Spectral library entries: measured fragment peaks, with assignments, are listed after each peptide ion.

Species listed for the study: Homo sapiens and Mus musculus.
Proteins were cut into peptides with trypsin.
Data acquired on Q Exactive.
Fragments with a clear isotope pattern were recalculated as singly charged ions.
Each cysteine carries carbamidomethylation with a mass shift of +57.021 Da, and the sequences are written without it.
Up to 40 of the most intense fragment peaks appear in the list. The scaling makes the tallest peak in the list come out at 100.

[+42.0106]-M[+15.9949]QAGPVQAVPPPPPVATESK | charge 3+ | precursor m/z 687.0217
167.12 5 internal PP-CO
169.13 10 internal PV-CO
175.12 5
185.16 6
190.05 33 b1
195.11 9 internal PP
197.13 5 internal PV
200.10 8 internal QA
201.12 5
226.12 5 internal AGP
234.14 10 y2
257.12 5 internal QAG
299.17 5 internal VQA
312.16 5
318.11 17 b2
325.19 14 internal PVQ
382.21 7 internal GPVQ
389.15 20 b3
389.18 11
396.22 13 internal PVQA
408.22 6
436.22 8
446.17 20 b4
453.24 12
581.30 7
642.29 9 b6
652.34 6
692.36 5
731.39 15 y7
774.41 8
777.39 5 b8-CH4SO
801.46 7
817.44 8
828.44 43 y8
841.39 19 b8
925.50 100 y9
930.50 9
1022.55 49 y10
1119.60 92 y11
1268.62 5
Match confidence: very high

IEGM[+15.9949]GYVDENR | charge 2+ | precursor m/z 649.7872
102.06 11 immonium E
124.04 13
129.10 66
129.11 6
136.08 34 immonium Y
141.07 8
147.11 11
171.08 7
175.12 16 y1
181.10 15
188.04 11
205.06 16 internal GM[+15.9949]
215.14 70 a2
242.19 11
243.13 32 b2
244.17 20
255.11 8
289.16 20 y2
292.13 9
300.16 26 b3
301.19 7
316.10 11
355.20 7
373.12 12
418.20 38 y3
533.23 47 y4
557.29 19
586.38 22
599.78 7
632.30 54 y5
772.38 6
795.36 28 y6
852.38 100 y7
935.42 11 y8-CH4SO
942.48 10
992.44 73 y9-CH4SO
1056.44 29 y9
1057.43 10
1057.51 18
1121.48 8 y10-CH4SO
Match confidence: very high

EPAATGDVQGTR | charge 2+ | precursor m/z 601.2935
84.08 16
86.10 20
95.85 10
118.00 11
129.10 29
133.47 10
143.08 21 internal AA
175.12 46 y1
196.88 10
199.11 12 a2
209.09 12 b2-H2O
226.12 16 internal AAT-H2O
227.68 11
244.13 17 internal AAT
252.13 73
278.36 10
280.13 14 b3-H2O
323.17 31
333.19 20 y3
351.16 13 b4-H2O
353.33 10
353.43 11
417.09 11
427.44 12
444.22 15 y4-NH3
461.25 32 y4
461.70 12
479.12 13
560.32 48 y5
567.63 10
579.10 11
675.34 13 y6
676.34 14
732.36 100 y7
751.09 10
762.98 10
833.41 100 y8
904.45 15 y9
975.49 22 y10
Match confidence: very high